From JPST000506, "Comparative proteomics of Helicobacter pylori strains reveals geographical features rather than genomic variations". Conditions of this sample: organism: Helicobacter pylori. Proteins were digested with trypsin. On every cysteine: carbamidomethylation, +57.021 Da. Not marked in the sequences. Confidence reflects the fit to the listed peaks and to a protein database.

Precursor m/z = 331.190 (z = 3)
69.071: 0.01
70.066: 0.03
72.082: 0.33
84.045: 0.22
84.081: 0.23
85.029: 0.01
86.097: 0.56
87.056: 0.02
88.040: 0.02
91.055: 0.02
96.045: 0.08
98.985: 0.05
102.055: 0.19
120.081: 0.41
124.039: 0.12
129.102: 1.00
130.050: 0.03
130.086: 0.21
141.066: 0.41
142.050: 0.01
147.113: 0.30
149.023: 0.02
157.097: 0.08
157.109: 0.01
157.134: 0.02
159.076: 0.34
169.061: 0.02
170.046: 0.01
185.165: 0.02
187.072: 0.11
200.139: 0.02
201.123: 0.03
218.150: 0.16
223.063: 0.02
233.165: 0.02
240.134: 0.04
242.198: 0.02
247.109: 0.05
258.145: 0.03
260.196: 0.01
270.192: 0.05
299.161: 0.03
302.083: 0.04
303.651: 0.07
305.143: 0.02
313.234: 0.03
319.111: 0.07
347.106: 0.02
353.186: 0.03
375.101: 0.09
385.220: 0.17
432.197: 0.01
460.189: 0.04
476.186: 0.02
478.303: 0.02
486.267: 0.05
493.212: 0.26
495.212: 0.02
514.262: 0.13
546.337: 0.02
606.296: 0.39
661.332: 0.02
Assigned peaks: 147.113 [y1], 218.150 [y2], 478.303 [y4], 270.192 [b2], 385.220 [b3], 514.262 [b4], 661.332 [b5], 129.102 [y1-H2O], 130.086 [y1-NH3], 200.139 [y2-H2O], 201.123 [y2-NH3], 242.198 [a2], 486.267 [a4], 84.045 [immonium E-H2O], 84.081 [immonium K-NH3], 86.097 [immonium L/I], 88.040 [immonium D], 102.055 [immonium E], 120.081 [immonium F]
Best match: RLDEFLAK
Match confidence: 0.50
Next best: RIDEFLAK (0.50)
Precursor neutral mass: 990.548 Da